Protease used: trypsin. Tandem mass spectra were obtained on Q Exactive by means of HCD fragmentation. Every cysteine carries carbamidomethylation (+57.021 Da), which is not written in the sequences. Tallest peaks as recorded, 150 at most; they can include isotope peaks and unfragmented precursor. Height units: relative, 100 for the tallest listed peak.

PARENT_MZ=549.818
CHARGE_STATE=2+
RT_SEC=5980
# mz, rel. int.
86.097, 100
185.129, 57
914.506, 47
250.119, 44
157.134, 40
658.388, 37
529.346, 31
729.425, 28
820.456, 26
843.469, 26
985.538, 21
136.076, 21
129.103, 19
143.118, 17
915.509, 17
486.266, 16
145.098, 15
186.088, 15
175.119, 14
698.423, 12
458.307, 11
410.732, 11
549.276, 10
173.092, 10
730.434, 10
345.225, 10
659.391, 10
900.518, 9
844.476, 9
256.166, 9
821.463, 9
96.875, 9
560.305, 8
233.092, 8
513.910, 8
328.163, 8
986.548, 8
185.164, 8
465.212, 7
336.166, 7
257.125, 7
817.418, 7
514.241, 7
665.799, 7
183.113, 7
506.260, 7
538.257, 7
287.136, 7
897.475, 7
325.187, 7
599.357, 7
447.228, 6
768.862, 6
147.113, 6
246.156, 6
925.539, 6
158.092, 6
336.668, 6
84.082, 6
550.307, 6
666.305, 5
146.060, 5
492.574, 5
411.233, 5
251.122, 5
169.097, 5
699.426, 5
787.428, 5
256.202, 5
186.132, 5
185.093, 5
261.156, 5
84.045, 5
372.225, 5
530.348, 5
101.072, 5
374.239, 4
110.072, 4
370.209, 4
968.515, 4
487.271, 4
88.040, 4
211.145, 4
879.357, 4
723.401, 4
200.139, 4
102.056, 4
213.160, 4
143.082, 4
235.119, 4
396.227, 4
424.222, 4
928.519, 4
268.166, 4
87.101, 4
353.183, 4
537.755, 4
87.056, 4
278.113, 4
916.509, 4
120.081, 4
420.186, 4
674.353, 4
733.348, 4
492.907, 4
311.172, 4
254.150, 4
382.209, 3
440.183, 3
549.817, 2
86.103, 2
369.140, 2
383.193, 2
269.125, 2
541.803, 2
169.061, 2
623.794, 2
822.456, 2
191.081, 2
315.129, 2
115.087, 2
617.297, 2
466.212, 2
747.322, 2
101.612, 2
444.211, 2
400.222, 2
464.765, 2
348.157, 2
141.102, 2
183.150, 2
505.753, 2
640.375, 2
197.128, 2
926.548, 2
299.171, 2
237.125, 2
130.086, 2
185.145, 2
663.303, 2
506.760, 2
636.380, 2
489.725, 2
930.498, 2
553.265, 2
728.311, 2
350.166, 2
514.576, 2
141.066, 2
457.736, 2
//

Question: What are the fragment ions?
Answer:
* 84.05 = immonium E-18
* 86.10 = immonium L/I
* 87.06 = immonium N
* 87.10 = immonium L/I M+1
* 102.06 = immonium E
* 115.09 = AA-28 internal
* 143.08 = AA internal
* 157.13 = a2
* 158.09 = y1-17
* 175.12 = y1
* 185.13 = b2
* 185.16 = IV-28 internal
* 186.09 = AN internal
* 213.16 = IV internal
* 246.16 = y2
* 256.17 = b3
* 257.13 = AAN internal
* 315.13 = NAE internal
* 328.16 = AANA internal
* 345.23 = y3
* 353.18 = b4-17
* 370.21 = b4
* 424.22 = b5-17
* 458.31 = y4
* 529.35 = y5
* 530.35 = y5 M+1
* 549.82 = precursor^2
* 553.27 = b6-17
* 640.38 = y6-18
* 658.39 = y6
* 659.39 = y6 M+1
* 729.43 = y7
* 730.43 = y7 M+1
* 843.47 = y8
* 844.48 = y8 M+1
* 897.48 = y9-17
* 914.51 = y9
* 915.51 = y9 M+1
* 916.51 = y9 M+2
* 968.52 = y10-17
* 985.54 = y10
* 986.55 = y10 M+1

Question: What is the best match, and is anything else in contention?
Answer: IAANAEAIVAR
Confidence: near certain, 99%